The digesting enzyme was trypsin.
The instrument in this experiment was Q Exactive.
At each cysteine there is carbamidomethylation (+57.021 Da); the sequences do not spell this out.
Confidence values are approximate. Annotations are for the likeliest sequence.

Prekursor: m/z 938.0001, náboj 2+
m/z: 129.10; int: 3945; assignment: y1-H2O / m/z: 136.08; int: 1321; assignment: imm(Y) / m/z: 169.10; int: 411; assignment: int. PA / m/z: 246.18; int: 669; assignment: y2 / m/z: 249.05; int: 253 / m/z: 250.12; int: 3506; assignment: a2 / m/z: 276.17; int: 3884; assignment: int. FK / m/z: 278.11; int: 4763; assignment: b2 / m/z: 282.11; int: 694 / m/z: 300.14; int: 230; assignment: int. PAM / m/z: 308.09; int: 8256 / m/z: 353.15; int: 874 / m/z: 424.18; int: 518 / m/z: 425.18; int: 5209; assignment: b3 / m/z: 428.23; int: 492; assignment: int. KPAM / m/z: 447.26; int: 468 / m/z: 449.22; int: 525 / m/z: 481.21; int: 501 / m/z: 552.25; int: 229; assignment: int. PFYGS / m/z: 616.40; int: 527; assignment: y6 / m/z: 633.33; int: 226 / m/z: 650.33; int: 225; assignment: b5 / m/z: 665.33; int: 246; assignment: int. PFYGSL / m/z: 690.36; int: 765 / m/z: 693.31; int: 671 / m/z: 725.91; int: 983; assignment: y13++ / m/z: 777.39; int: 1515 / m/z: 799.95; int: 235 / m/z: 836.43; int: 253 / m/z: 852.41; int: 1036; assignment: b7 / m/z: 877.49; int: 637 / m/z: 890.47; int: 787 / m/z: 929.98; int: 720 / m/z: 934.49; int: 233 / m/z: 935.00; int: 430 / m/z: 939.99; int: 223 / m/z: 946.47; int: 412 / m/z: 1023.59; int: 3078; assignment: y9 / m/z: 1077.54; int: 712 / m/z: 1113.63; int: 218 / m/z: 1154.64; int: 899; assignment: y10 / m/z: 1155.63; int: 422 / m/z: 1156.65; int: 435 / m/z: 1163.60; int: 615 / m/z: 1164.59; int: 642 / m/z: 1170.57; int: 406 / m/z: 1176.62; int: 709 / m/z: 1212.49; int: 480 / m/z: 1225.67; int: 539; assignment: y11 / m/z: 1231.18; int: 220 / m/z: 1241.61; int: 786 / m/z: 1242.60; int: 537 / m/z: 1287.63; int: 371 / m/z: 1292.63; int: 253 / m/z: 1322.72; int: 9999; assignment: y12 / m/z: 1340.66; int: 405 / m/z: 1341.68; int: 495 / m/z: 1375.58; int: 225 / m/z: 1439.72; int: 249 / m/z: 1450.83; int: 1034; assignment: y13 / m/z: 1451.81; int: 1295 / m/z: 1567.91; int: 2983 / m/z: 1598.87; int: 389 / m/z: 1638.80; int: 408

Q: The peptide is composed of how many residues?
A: It contains 16 residues.

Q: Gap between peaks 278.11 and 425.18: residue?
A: It works out to 147.07, which fits phenylalanine (F) (residue mass 147.07).

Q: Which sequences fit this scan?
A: NYFKPAMPFYGSLLVK
Reliability: almost certain
Also possible: -

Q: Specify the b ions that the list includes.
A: b2, b3, b5 and b7.